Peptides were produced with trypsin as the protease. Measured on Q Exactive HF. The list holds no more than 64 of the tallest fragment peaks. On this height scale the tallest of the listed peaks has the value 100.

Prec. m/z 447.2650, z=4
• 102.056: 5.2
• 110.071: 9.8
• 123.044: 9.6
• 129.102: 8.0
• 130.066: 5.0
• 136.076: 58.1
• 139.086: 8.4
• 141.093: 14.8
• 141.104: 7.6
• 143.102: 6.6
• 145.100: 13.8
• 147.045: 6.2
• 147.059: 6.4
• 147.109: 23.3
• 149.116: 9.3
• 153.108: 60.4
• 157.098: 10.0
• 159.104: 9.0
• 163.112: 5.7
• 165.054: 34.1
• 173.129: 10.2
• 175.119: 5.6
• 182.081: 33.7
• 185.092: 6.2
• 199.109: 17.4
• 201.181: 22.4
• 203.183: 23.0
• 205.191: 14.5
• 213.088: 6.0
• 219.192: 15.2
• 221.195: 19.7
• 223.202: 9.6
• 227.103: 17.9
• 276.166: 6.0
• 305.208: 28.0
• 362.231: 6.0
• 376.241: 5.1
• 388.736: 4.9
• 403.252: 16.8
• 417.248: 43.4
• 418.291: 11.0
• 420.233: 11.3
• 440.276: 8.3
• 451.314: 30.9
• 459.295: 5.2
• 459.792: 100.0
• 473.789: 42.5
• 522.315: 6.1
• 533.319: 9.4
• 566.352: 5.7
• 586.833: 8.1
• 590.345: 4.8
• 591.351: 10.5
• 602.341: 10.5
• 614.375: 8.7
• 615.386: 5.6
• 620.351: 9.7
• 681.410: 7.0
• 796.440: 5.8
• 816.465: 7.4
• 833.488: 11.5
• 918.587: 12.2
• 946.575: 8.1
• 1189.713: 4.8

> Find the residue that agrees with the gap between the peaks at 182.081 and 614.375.
The gap is 432.294, which matches lysine (K) with an iTRAQ 8-plex tag, residue mass 432.300.

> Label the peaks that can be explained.
102.056  Imm-E
136.076  Imm-Y
182.081  y1
305.208  whole tag
388.736  b4^2
417.248  b5^2
473.789  b6^2
522.315  b7^2
586.833  b8^2
591.351  b2-NH3
614.375  y2
816.465  b5-NH3
833.488  b5
946.575  b6

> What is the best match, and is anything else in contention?
[+304.2054]-FRPAGLPEK[+304.2054]Y
Probability: 99%

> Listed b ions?
b4, b5, b6, b7 and b8.

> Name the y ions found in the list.
y1 and y2.